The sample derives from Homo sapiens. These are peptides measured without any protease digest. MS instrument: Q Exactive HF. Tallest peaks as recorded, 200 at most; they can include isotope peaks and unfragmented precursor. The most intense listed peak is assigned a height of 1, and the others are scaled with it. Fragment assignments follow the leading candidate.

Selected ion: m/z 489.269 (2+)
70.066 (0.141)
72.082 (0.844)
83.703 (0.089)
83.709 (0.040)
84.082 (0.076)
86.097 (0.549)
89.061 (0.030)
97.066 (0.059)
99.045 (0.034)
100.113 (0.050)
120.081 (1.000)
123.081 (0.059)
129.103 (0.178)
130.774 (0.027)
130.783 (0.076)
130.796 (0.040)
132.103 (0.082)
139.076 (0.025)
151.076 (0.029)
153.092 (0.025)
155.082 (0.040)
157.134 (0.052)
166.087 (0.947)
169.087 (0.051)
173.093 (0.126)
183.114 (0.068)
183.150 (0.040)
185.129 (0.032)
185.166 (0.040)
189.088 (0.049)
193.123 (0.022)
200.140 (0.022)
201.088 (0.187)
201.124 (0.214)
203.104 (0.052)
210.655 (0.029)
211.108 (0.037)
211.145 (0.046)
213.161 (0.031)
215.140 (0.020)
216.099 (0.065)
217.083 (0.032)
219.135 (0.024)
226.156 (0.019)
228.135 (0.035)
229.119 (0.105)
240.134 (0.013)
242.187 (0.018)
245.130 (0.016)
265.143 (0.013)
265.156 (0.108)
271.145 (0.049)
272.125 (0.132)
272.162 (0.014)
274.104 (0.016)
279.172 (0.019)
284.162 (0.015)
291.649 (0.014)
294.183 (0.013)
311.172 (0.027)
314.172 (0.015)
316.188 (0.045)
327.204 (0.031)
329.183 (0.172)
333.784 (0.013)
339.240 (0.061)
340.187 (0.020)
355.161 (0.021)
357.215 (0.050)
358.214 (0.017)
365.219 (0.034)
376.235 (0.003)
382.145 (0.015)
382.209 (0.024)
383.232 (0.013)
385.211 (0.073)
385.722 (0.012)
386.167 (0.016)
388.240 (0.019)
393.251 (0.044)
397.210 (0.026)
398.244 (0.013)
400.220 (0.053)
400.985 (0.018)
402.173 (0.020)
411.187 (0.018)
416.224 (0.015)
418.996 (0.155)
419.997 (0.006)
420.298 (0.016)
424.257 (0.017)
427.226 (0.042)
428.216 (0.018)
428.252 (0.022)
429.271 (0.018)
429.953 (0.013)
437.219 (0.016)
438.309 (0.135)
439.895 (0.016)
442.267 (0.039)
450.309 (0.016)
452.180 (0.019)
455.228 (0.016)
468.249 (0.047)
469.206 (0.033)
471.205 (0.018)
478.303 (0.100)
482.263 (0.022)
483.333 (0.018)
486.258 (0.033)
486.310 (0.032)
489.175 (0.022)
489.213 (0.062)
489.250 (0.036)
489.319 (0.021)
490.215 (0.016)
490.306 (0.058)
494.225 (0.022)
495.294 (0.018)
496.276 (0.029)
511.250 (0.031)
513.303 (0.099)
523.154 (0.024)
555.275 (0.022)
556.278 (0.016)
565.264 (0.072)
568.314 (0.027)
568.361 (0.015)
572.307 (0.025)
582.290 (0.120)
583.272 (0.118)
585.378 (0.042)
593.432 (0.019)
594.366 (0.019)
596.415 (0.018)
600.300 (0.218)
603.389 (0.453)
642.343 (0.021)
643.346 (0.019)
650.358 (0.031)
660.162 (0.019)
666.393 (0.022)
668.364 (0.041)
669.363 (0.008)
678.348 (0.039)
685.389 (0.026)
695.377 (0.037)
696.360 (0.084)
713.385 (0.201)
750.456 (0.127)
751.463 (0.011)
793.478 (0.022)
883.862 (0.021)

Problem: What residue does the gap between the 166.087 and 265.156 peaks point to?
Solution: It works out to 99.069, which fits valine (V) (residue mass 99.068).

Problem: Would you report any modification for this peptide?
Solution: No, there is none to report.

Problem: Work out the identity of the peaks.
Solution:
| m/z | ion |
|---|---|
| 72.082 | imm(V) |
| 86.097 | imm(L/I) |
| 120.081 | imm(F) |
| 157.134 | int. AL-CO |
| 166.087 | y1 |
| 173.093 | a2 |
| 185.129 | int. AL |
| 185.166 | int. LV-CO |
| 200.140 | int. NL-CO |
| 201.088 | b2 |
| 213.161 | int. LV |
| 215.140 | int. LT |
| 216.099 | int. TN |
| 228.135 | int. NL |
| 265.156 | y2 |
| 272.125 | b3 |
| 311.172 | int. LTN-H2O |
| 314.172 | int. EAL |
| 327.204 | int. NLV |
| 329.183 | int. LTN |
| 357.215 | a4 |
| 385.211 | b4 |
| 400.220 | int. ALTN |
| 428.252 | int. TNLV |
| 442.267 | int. LTNL |
| 468.249 | b5-H2O |
| 486.258 | b5 |
| 572.307 | a6 |
| 582.290 | b6-H2O |
| 583.272 | b6-NH3 |
| 600.300 | b6 |
| 685.389 | a7 |
| 695.377 | b7-H2O |
| 696.360 | b7-NH3 |
| 713.385 | b7 |

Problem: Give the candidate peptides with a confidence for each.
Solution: AEALTNLVF
How sure: confident
Alternatives: none found

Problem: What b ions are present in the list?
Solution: b2, b3, b4, b5, b6 and b7.

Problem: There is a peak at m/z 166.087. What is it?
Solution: The identity of the m/z 166.087 peak is y1: the last residue (F), charge 1+.

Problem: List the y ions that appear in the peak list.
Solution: y1 and y2.

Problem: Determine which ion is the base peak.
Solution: Ion: imm(F). m/z: 120.081. Corresponds to the immonium ion of phenylalanine.